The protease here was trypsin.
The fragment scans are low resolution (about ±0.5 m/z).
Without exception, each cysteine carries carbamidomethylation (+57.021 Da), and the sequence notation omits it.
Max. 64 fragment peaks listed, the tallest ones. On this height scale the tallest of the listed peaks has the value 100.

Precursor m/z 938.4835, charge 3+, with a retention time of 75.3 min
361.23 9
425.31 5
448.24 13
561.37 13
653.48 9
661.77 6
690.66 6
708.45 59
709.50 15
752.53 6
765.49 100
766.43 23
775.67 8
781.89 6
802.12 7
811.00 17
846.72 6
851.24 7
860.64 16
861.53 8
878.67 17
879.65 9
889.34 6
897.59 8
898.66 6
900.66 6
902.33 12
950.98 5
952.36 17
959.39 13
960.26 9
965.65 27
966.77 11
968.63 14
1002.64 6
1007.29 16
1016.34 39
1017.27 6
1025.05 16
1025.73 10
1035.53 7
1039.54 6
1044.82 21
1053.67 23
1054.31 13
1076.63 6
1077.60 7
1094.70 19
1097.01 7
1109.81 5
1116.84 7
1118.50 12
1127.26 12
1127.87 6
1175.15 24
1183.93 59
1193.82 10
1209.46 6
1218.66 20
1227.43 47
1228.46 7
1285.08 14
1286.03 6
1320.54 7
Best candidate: AHPFETLTPDLVLDAVESIGFLSDAR
Est. probability: 0.99
Could also be: none found
Molecular formula: C127H197N31O41 | Theoretical neutral mass: 2812.4283 Da | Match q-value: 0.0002 | Order taken from the database: A1-E5, T6-T8, P9-D10, L11-D14
Explained peaks: 361.23 y3 | 425.31 a4 | 448.24 y4 | 561.37 y5 | 708.45 y6 | 709.50 y6 iso1 | 765.49 y7 | 766.43 y7 iso1 | 775.67 b14++ | 802.12 b15-H2O++ | 811.00 b15++ | 860.64 b16++ or y8-H2O | 878.67 y8 | 879.65 y8 iso1 | 897.59 b8 | 959.39 y18++ | 965.65 y9 | 966.77 y9 iso1 | 968.63 b18++ | 1016.34 b19-H2O++ | 1025.05 b19++ | 1044.82 b20-H2O++ | 1053.67 b20++ | 1076.63 y10-H2O | 1077.60 y10-NH3 | 1094.70 y10 | 1109.81 b10 | 1116.84 y21++ | 1127.26 b21++ | 1183.93 b22++ | 1193.82 y11 | 1227.43 b23++ | 1285.08 b24++ | 1320.54 b25++